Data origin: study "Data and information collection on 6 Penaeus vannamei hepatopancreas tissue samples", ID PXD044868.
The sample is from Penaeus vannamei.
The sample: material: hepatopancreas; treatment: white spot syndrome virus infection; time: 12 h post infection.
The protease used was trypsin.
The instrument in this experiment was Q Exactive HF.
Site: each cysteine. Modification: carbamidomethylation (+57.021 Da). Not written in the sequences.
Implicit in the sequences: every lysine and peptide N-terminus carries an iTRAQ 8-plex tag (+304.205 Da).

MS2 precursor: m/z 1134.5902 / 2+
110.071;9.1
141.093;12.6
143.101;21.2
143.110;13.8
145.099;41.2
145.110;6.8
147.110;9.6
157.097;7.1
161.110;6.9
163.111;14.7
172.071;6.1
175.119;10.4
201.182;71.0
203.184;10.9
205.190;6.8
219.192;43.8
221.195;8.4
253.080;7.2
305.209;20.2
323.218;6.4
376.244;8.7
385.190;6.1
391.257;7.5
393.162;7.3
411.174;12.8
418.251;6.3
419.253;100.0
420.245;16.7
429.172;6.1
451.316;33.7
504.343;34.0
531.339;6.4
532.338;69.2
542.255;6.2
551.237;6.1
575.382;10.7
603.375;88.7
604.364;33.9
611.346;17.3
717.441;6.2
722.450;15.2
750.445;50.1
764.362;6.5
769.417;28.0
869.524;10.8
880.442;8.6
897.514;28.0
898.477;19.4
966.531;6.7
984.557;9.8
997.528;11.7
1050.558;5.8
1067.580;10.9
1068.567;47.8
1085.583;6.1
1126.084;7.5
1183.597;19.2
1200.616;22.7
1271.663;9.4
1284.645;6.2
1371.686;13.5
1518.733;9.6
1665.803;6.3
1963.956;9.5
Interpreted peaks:
mz,ion
451.32,y1+ +K
611.35,y2+ +C
769.42,y4+ +GT
898.48,y5+ +E
997.53,y6+ +V
1068.57,y7+ +A
1183.60,y8+ +N[Deamidated]
1284.65,y9+ +T
1371.69,y10+ +S
1518.73,y11+ +F
1665.80,y12+ +F
419.25,b1+ +N
532.34,b2+ +L
603.38,b3+ +A
750.45,b4+ +F
897.51,b5+ +F
984.56,b6+ +S
1085.58,b7+ +T
1200.62,b8+ +N[Deamidated]
1271.66,b9+ +A
880.44,y5-H2O+
1050.56,y7-H2O+
966.53,b6-H2O+
1067.58,b7-H2O+
391.26,a1+
504.34,a2+
575.38,a3+
722.45,a4+
869.52,a5+
1126.08,precursor-NH3++
Proposed sequence: NLAFFSTN[Deamidated]AVEGTCK
Confidence: confident, 99%
Modified residues: deamidation on N8 | Elemental formula: C86[13C]14H158N24[15N]2O31S | Calculated mass: 2267.1717 Da | Precursor error: -2.6 ppm | Share of listed intensity explained: 60% | Bond coverage: 13 of 14 | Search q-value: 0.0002 | Neutral mass: 2267.166 Da | Order not fixed by the main ion series: G12-T13